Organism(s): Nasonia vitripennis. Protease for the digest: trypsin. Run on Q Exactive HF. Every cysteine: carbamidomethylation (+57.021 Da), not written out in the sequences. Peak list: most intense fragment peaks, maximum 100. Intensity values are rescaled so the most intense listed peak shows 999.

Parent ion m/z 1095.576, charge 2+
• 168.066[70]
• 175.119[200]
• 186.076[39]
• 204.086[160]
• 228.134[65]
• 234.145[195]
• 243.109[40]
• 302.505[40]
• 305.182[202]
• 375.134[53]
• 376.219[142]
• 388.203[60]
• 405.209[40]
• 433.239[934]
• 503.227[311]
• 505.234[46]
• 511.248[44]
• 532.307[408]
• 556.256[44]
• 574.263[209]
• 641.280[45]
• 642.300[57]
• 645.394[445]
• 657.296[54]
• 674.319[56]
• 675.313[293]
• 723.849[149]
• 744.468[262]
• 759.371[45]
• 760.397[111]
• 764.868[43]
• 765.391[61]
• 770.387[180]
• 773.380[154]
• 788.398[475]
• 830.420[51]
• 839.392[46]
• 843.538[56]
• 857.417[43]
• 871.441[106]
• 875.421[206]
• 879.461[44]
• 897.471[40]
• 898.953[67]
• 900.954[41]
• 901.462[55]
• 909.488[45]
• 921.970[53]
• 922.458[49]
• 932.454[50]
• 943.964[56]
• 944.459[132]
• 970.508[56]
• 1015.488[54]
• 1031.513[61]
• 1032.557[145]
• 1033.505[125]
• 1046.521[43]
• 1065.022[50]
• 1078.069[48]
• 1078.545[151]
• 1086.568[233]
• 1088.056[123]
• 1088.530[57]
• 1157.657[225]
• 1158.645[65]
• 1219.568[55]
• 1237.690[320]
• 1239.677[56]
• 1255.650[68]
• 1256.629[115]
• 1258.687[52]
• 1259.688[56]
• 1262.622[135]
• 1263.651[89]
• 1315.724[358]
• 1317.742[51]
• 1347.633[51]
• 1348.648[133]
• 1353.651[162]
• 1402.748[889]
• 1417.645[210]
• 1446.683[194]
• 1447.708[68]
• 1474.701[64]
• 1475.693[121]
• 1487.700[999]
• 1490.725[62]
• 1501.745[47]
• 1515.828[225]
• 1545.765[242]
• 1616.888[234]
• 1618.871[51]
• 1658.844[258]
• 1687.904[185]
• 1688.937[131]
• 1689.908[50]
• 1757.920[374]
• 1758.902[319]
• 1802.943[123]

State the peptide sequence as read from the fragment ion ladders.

The precursor at m/z 1095.576 with charge 2+ has a neutral mass of 2189.137 Da.

y ions in order from the C-terminus, measured from water plus a proton (19.018):
y2 234.145: +215.127 = a gap that fits K + S (order open)
y3 305.182: +71.037 = A
y4 376.219: +71.037 = A
y5 433.239: +57.020 = G
y6 532.307: +99.068 = V
y7 645.394: +113.087 = L/I
y8 744.468: +99.074 = V
y9 843.538: +99.070 = V
y ion 1157.657: +314.119 = a gap that fits Q + W (order open)
y ion 1258.687: +101.030 = T
y ion 1315.724: +57.037 = G
y ion 1402.748: +87.024 = S
y ion 1515.828: +113.080 = L/I
y ion 1616.888: +101.060 = T
y ion 1802.943: +186.055 = a gap that fits A + D, or E + G (order open)
Remaining mass between the last y ion and MH+: 387.20 = a gap, left open

Take a proton (1.007) as the start and read the b series from the N-terminus:
b ion 388.203: +387.196 = a gap, left open
b ion 503.227: +115.024 = D
b ion 574.263: +71.036 = A
b ion 675.313: +101.050 = T
b ion 788.398: +113.085 = L/I
b ion 875.421: +87.023 = S
b ion 932.454: +57.033 = G
b ion 1033.505: +101.051 = T
b ion 1219.568: +186.063 = a gap that fits W, or A + D, or E + G (order open)
b ion 1347.633: +128.065 = Q
b ion 1446.683: +99.050 = V
b ion 1545.765: +99.082 = V
b ion 1658.844: +113.079 = L/I
b ion 1757.920: +99.076 = V

What the steps support is (387.196 Da)DATLSGT(186.063 Da)QVVLVGAA(215.127 Da); they leave the rest open. L is written for L/I.

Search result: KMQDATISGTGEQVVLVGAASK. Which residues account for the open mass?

Gap 387.196 -> KMQ (387.194)
Gap 186.063 -> GE (186.064)
Gap 215.127 -> SK (215.127)
Calculated mass 2189.136 Da; observed 2189.137 Da.

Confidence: 0.99
Matched peaks:
228.134: internal QV
234.145: y2
305.182: y3
375.134: internal MQD
376.219: y4
388.203: b3
433.239: y5
503.227: b4
532.307: y6
556.256: b5-H2O
574.263: b5
645.394: y7
657.296: b6-H2O
674.319: b13²⁺
675.313: b6
723.849: b14²⁺
744.468: y8
764.868: b15-NH3²⁺
770.387: b7-H2O
773.380: b15²⁺
788.398: b7
843.538: y9
857.417: b8-H2O
875.421: b8
879.461: b17²⁺
898.953: b18-H2O²⁺
932.454: b9
970.508: b20-NH3²⁺
1015.488: b10-H2O
1031.513: y21²⁺
1033.505: b10
1086.568: p-H2O²⁺
1157.657: y12
1219.568: b12
1258.687: y13
1259.688: y13 iso1
1315.724: y14
1347.633: b13
1402.748: y15
1446.683: b14
1515.828: y16
1545.765: b15
1616.888: y17
1658.844: b16
1687.904: y18
1757.920: b17
1802.943: y19